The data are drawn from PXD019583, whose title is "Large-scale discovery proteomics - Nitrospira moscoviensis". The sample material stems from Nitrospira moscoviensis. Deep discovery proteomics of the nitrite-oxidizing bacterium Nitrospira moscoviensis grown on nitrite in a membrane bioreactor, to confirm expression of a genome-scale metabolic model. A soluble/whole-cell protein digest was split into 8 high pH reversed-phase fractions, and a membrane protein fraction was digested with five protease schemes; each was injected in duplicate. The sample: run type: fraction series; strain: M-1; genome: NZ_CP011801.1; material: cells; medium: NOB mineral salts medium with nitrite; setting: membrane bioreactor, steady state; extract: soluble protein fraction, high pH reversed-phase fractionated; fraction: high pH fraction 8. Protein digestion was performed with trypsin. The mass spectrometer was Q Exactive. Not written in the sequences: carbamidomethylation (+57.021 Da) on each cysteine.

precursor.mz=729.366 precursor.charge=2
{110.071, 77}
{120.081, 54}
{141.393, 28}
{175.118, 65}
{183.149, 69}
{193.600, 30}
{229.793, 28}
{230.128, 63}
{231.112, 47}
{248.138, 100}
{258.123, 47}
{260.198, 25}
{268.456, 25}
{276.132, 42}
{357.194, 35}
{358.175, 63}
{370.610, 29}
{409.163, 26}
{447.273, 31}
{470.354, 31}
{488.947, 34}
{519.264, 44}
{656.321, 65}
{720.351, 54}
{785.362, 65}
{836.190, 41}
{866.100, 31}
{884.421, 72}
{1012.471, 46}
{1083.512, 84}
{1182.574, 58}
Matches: {"QFVAQVEHTWGR": 0.99}
Modified residues: none
Chemical formula: C66H96N20O18
Intensity explained: 61%
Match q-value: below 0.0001
Taxon: Nitrospira moscoviensis
Neutral mass: 1456.717 Da
Order taken from the database: Q1-F2, A4-Q5, T9-G11
Matched peaks:
{110.071, 77} H immonium
{120.081, 54} F immonium
{141.393, 28} ?
{175.118, 65} y1+
{183.149, 69} ?
{193.600, 30} ?
{229.793, 28} ?
{230.128, 63} ?
{231.112, 47} ?
{248.138, 100} a2+
{258.123, 47} b2-H2O+
{260.198, 25} ?
{268.456, 25} ?
{276.132, 42} b2+
{357.194, 35} b3-H2O+
{358.175, 63} b3-NH3+
{370.610, 29} ?
{409.163, 26} ?
{447.273, 31} ?
{470.354, 31} ?
{488.947, 34} ?
{519.264, 44} y4+
{656.321, 65} y5+
{720.351, 54} precursor-H2O++
{785.362, 65} y6+
{836.190, 41} ?
{866.100, 31} ?
{884.421, 72} y7+
{1012.471, 46} ?
{1083.512, 84} y9+
{1182.574, 58} y10+